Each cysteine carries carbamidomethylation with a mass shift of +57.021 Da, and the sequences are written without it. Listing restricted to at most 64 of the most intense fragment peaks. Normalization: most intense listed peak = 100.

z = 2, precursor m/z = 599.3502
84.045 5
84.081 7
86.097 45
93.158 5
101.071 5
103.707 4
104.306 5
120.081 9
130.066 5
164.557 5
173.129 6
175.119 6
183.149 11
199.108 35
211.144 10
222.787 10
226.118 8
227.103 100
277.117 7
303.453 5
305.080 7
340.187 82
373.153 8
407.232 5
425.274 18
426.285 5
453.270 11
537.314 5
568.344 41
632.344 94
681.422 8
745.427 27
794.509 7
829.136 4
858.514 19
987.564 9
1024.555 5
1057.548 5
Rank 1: IPEIIPQM[Oxidation]LK
Posterior probability: 99%
Elemental formula: C55H96N12O15S
Matched intensity: 82%
Protein match: Isoleucine--tRNA ligase, cytoplasmic (SMACR_07812, A0A8S8ZH26)
Location: 415-424
Protein's organism: Sordaria macrospora
Assigned peaks: 227.10 = internal-PE, 632.34 = y5, 340.19 = b3, 86.10 = imm(L/I), 568.34 = y5-CH4SO, 199.11 = internal-PE-CO, 745.43 = y6, 858.51 = y7, 425.27 = a4, 453.27 = b4, 183.15 = a2, 211.14 = b2, 226.12 = internal-PQ, 373.15 = internal-PQM[Oxidation], 84.08 = imm(K-NH3), 794.51 = y7-CH4SO, 407.23 = y3, 84.05 = imm(E-H2O), 101.07 = imm(Q)

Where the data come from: The sample was taken from Sordaria macrospora. Recorded for this sample: genotype: wild type; medium: SWG medium. The enzyme used for digestion was trypsin. Fragment spectra were generated by HCD and measured on Q Exactive HF.